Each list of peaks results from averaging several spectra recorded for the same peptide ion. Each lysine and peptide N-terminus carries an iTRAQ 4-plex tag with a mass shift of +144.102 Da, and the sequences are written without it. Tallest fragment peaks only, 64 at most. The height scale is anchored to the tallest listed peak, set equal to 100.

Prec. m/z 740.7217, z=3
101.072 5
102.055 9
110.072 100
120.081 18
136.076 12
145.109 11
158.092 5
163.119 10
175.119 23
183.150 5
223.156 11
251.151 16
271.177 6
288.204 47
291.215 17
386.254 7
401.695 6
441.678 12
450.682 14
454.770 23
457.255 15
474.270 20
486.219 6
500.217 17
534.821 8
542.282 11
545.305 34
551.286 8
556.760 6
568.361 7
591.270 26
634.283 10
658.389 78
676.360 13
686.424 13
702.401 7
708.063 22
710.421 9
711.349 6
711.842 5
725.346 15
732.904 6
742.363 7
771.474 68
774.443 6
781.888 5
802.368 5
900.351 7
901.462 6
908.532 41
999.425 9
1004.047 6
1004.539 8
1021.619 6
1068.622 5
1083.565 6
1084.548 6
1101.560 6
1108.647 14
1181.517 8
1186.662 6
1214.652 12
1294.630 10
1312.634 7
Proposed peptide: RSS(ph)ESEVLSLHLLAGELR
P(correct): 0.50
Lower-ranked matches: RS(ph)SESEVLSLHLLAGELR (0.35); RSSES(ph)EVLSLHLLAGELR (0.10)
Species: Mus musculus
Annotation, taking the likeliest candidate: 102.055: imm(E), 110.072: imm(H), 145.109: intact tag, 158.092: y1-NH3, 175.119: y1, 223.156: LH-CO internal, 251.151: LH internal, 271.177: y2-NH3, 288.204: y2, 401.695: b6-H3PO4++, 441.678: b6-H2O++, 450.682: b6++, 454.770: y8++, 474.270: y4, 500.217: b7++, 545.305: y5, 551.286: b9-H3PO4++, 556.760: b8++, 591.270: b9-H2O++, 658.389: y6, 676.360: b11-H3PO4++, 708.063: prec-H3PO4+++, 725.346: b11++, 732.904: b12-H3PO4++, 771.474: y7, 781.888: b12++, 900.351: b6, 908.532: y8, 999.425: b7, 1021.619: y9, 1101.560: b9-H3PO4, 1108.647: y10, 1214.652: b10-H3PO4, 1294.630: b10-H2O, 1312.634: b10

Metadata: In terms of species, the sample is from Mus musculus. Fragmented by HCD.